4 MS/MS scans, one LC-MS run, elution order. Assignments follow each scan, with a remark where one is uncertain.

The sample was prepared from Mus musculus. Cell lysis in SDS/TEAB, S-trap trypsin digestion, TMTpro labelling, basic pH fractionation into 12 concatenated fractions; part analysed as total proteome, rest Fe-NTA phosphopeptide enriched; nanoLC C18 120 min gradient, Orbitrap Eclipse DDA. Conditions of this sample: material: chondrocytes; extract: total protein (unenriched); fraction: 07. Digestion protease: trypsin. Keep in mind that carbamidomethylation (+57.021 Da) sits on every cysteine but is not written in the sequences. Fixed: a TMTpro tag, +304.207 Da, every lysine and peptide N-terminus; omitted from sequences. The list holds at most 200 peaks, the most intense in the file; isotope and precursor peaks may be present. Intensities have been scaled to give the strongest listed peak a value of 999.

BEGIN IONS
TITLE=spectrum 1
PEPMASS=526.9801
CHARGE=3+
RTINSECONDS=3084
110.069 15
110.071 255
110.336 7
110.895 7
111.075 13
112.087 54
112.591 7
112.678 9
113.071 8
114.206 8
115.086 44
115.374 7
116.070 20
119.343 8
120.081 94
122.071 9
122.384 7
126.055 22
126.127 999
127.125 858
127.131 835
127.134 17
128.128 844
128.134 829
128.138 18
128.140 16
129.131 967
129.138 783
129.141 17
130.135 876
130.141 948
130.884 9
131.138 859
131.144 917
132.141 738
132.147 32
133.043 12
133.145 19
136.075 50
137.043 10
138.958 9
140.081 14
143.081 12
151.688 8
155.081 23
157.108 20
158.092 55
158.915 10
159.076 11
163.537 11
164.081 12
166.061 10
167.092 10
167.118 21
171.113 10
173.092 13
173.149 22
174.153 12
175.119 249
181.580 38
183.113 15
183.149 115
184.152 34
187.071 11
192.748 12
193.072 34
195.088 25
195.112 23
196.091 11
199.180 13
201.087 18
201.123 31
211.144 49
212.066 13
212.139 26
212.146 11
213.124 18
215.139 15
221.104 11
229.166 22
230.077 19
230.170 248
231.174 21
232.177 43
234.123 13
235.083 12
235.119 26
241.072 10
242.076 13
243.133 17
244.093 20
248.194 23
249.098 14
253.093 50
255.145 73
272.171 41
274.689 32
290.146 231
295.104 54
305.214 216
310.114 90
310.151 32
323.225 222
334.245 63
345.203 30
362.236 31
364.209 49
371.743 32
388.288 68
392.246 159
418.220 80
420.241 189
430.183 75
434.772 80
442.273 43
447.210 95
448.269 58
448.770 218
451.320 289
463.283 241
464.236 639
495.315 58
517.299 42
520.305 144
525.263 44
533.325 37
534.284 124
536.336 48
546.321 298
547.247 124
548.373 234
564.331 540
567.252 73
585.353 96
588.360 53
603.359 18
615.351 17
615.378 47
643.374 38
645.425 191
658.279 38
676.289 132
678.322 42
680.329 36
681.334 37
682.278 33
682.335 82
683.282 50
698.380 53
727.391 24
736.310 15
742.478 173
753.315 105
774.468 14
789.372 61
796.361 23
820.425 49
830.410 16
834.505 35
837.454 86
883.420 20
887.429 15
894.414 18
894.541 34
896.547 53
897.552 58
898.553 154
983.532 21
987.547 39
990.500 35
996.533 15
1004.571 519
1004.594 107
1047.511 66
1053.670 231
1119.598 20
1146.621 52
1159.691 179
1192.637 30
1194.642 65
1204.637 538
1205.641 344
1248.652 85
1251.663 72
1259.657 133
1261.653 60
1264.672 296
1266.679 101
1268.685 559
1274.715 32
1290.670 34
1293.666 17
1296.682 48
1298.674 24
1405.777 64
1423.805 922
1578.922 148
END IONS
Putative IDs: {"N[+0.9840]NFRPPPK": "85%"}
Formula: C60[13C]14H117N15[15N]4O18; Explained intensity: 52%; Backbone bonds with an ion: 6 of 7; Protein: Dimethyladenosine transferase (Dimt1, Q9D0D4); Position in protein: 194-201
Assigned peaks: 126.127: reporter; 129.131: reporter; 130.141: reporter; 131.144: reporter; 130.135: reporter; 131.138: reporter; 127.125: reporter; 128.128: reporter; 127.131: reporter; 128.134: reporter; 129.138: reporter; 132.141: reporter; 451.320: y1; 548.373: y2; 305.214: cleaved tag; 645.425: y3; 420.241: b1; 1159.691: y7; 742.478: y4; 392.246: a1; 1578.922: precursor; 534.284: b2; 120.081: Imm-F; 837.454: b4; 112.087: Imm-R-NH3; 820.425: b4-NH3; 132.147: reporter; 371.743: y4++; 274.689: y2++; 133.145: reporter; 128.138: reporter; 129.141: reporter; 127.134: reporter; 128.140: reporter

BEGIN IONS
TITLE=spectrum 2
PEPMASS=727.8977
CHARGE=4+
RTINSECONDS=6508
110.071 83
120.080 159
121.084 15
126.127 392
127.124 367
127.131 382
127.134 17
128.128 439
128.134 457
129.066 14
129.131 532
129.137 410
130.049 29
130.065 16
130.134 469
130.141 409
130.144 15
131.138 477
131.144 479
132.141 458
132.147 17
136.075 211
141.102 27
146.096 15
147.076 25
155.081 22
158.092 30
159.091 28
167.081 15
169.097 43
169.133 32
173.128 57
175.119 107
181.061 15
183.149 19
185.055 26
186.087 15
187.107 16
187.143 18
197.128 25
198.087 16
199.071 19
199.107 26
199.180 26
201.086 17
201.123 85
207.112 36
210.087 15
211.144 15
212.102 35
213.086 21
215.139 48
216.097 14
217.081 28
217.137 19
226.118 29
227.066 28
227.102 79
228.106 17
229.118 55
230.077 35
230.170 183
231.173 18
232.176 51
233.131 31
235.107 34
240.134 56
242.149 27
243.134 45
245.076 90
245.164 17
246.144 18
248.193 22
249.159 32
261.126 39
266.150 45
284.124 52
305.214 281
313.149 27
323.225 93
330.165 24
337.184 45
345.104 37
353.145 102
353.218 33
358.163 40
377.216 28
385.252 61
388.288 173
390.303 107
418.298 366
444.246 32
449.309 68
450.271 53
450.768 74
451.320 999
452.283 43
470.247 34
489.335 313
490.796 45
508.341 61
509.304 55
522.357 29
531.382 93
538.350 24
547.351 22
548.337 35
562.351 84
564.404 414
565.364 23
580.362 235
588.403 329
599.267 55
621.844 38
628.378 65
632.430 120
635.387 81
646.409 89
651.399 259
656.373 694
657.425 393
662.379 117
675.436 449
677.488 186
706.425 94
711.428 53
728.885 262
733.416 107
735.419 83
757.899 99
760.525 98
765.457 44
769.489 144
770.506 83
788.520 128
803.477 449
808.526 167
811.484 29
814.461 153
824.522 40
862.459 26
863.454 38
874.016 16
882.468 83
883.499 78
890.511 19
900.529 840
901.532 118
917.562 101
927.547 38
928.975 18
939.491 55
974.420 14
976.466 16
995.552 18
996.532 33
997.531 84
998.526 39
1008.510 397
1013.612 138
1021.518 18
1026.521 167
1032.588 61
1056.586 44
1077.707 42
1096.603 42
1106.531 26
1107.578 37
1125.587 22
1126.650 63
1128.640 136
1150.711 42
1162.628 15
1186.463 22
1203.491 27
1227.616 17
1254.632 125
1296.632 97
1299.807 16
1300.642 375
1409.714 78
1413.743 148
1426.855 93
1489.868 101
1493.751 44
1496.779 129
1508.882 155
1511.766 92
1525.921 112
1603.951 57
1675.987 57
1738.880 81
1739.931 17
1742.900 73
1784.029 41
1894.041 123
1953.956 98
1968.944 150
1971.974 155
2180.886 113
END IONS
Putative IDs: {"IITHPNFN[+0.9840]GNTLDNDIM[+15.9949]LIK": "70%", "IITHPNFNGN[+0.9840]TLDNDIM[+15.9949]LIK": "15%", "IITHPN[+0.9840]FNGNTLDNDIM[+15.9949]LIK": "10%"}
These differ only in where the modification sits.
Protein: Trypsin (P00761); Position in protein: 78-97
Assigned peaks under the best match: 451.320: y1; 129.131: reporter; 131.144: reporter; 131.138: reporter; 130.134: reporter; 132.141: reporter; 128.134: reporter; 128.128: reporter; 564.404: y2; 129.137: reporter; 130.141: reporter; 126.127: reporter; 127.131: reporter; 127.124: reporter; 418.298: b1; 305.214: cleaved tag; 677.488: y3; 120.080: Imm-F; 1971.974: b15; 1413.743: b10; 769.489: b4; 1496.779: b11-H2O; 632.430: b3; 390.303: a1; 757.899: b11++; 1953.956: b15-H2O; 760.525: y4-CH4SO; 531.382: b2; 882.468: y13-H2O++; 110.071: Imm-H; 1742.900: b13; 385.252: b4++; 490.796: b6++; 824.522: y4; 621.844: b8++; 345.104: internal-DND; 330.165: internal-TLD; 928.975: b14++; 127.134: reporter; 132.147: reporter; 130.144: reporter; 121.084: Imm-F iso1

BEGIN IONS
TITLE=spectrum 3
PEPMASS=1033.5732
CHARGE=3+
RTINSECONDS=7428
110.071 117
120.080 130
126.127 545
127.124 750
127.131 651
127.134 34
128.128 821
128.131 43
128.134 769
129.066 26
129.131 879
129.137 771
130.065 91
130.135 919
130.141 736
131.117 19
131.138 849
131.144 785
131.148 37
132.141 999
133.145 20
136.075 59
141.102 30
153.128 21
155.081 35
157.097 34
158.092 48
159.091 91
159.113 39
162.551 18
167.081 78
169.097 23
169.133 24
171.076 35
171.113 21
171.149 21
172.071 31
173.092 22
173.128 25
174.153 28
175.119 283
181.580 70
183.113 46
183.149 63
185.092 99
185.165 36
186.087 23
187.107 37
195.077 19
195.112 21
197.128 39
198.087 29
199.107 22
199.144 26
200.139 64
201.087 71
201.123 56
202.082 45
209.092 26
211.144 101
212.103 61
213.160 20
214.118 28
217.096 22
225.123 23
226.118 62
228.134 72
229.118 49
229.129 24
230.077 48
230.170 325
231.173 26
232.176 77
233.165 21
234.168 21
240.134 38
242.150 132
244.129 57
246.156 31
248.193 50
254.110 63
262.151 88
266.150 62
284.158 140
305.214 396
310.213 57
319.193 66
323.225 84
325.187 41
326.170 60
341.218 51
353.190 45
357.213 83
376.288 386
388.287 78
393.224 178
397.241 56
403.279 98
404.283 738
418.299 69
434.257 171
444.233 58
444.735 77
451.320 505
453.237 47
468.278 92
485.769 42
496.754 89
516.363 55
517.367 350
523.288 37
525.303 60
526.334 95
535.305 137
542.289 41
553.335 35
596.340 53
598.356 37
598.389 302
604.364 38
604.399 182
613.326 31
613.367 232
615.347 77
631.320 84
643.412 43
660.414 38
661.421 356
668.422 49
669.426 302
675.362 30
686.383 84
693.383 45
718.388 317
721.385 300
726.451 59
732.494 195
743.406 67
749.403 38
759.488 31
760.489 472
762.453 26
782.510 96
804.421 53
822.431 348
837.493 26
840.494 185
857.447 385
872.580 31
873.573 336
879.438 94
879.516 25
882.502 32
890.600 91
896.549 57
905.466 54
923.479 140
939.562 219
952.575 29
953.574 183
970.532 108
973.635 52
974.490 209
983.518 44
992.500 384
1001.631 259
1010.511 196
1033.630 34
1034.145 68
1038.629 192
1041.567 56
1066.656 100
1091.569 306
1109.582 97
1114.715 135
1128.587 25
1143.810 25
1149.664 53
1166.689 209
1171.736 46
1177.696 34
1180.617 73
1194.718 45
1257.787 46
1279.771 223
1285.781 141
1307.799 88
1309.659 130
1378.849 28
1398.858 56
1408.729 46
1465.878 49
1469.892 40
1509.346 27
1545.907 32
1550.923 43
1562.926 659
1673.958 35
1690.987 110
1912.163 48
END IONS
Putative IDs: {"ETWTTSVAEVQPSVLQVVNLPLVER": "99%"}
Formula: C133[13C]7H229N33[15N]2O43; Explained intensity: 56%; Backbone bonds with an ion: 21 of 24; Protein: Prothrombin (F2, P00735); Position in protein: 512-536
Assigned peaks: 132.141: reporter; 130.135: reporter; 129.131: reporter; 131.138: reporter; 128.128: reporter; 131.144: reporter; 129.137: reporter; 128.134: reporter; 127.124: reporter; 130.141: reporter; 1562.926: y14; 127.131: reporter; 126.127: reporter; 305.214: cleaved tag; 992.500: b6-H2O; 822.431: b4; 1091.569: b7-H2O; 721.385: b3; 175.119: y1; 613.367: y5; 1279.771: y11; 939.562: y8; 1166.689: y10; 1010.511: b6; 1038.629: y9; 840.494: y7; 434.257: b1; 923.479: b5; 284.158: internal-PSV; 535.305: b2; 1309.659: b9; 1690.987: y15; 1109.582: b7; 159.091: Imm-W; 1180.617: b8; 266.150: internal-PSV-H2O; 525.303: internal-PSVLQ; 726.451: y6; 310.213: internal-PLV; 905.466: b5-H2O; 596.340: y5-NH3; 1149.664: y10-NH3; 804.421: b4-H2O; 341.218: internal-VLQ; 1465.878: y13; 158.092: y1-NH3; 1408.729: b10; 693.383: a3; 128.131: reporter; 325.187: internal-VQP; 131.148: reporter; 1673.958: y15-NH3; 127.134: reporter; 1545.907: y14-NH3; 1378.849: y12; 133.145: reporter

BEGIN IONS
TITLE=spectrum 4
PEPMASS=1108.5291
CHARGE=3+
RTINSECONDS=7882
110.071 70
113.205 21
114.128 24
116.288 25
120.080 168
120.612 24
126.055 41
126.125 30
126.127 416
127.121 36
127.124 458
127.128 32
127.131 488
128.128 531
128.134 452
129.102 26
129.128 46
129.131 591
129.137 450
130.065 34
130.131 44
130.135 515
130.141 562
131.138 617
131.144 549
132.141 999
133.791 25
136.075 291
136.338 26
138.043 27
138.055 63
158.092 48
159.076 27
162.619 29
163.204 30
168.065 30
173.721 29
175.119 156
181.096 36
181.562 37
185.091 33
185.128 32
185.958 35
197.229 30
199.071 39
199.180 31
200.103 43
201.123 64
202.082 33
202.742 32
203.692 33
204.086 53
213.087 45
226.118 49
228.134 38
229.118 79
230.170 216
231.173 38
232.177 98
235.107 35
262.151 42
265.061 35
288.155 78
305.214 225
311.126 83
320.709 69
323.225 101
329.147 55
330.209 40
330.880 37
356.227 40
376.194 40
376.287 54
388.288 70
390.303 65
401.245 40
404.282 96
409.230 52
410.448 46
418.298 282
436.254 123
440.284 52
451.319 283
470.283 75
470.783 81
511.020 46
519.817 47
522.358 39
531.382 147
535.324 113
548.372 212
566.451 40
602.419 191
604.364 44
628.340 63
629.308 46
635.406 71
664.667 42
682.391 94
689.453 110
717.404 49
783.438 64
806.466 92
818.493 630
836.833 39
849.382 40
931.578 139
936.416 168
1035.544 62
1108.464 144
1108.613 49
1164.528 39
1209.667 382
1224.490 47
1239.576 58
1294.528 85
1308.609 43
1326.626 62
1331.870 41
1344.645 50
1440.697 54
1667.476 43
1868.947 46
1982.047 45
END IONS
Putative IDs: {"LLASEIYDILQSSN[+0.9840]LADGDSFNEM[+15.9949]NSR": "40%", "LLASEIYDILQSSNLADGDSFN[+0.9840]EM[+15.9949]NSR": "25%", "LLASEIYDILQ[+0.9840]SSNLADGDSFNEM[+15.9949]NSR": "15%", "LLASEIYDILQSSNLADGDSFNEM[+15.9949]NSR via the M+1 peak": "5%"}
The extra dalton could be deamidation or an isotope peak.
Protein: Armadillo repeat-containing protein 1 (Armc1, Q9D7A8); Position in protein: 101-127
Assigned peaks under the best match: 132.141: reporter; 818.493: b5; 131.138: reporter; 129.131: reporter; 130.141: reporter; 131.144: reporter; 128.128: reporter; 130.135: reporter; 127.131: reporter; 127.124: reporter; 128.134: reporter; 129.137: reporter; 126.127: reporter; 1209.667: b8; 136.075: Imm-Y; 418.298: b1; 305.214: cleaved tag; 602.419: b3; 120.080: Imm-F; 936.416: y8-CH4SO; 175.119: y1; 531.382: b2; 1108.464: y10-CH4SO; 931.578: b6; 689.453: b4; 1294.528: y12-CH4SO; 390.303: a1; 158.092: y1-NH3; 129.128: reporter; 130.131: reporter; 262.151: y2; 849.382: y7-CH4SO; 376.194: y3; 127.121: reporter; 127.128: reporter; 126.125: reporter